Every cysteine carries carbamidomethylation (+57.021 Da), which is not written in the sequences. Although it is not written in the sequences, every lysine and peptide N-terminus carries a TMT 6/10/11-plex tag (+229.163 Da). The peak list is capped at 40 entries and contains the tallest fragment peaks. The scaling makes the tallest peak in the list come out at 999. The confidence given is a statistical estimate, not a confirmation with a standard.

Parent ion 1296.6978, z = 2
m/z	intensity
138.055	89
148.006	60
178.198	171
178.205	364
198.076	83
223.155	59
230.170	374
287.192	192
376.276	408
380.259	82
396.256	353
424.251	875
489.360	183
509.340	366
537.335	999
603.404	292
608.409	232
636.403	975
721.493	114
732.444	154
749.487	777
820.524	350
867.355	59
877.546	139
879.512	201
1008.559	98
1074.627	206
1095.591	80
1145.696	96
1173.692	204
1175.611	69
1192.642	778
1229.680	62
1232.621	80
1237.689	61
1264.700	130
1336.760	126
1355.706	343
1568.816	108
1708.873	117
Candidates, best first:
* GHIVLAGM[+15.9949]NVYPSEFENIK (99%)
Calculated monoisotopic mass: 2591.3823 Da | Mass error: -0.5 ppm | Share of listed intensity explained: 89% | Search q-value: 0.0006 | Order taken from the database: N9-V10
Peak annotations: 537.335 [b3]; 636.403 [b4]; 424.251 [b2]; 1192.642 [y8]; 749.487 [b5]; 376.276 [y1]; 230.170 [tag ion]; 509.340 [a3]; 396.256 [a2]; 820.524 [b6]; 1355.706 [y9]; 603.404 [y3]; 608.409 [a4]; 1074.627 [b9-CH4SO]; 1173.692 [b10-CH4SO]; 879.512 [y5]; 287.192 [b1]; 489.360 [y2]; 732.444 [y4]; 877.546 [b7]; 1264.700 [prec-CH4SO++]; 1336.760 [b11-CH4SO]; 1708.873 [y13-CH4SO]; 721.493 [a5]; 1568.816 [y11]; 1008.559 [y6]; 1095.591 [y7]; 1175.611 [y8-NH3]; 1237.689 [b10]

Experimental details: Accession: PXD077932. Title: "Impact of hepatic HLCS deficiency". The biological source of the sample is Mus musculus. Experimental condition: run type: fraction series; material: liver; genotype: Hlcs floxed; time: 24 h fasted; tmt mix: eGFP-injected control and iCre-injected Hlcs liver knockout; fraction: 7. Cleaved with trypsin. For these measurements the instrument was Orbitrap Fusion Lumos and fragmentation was done by HCD.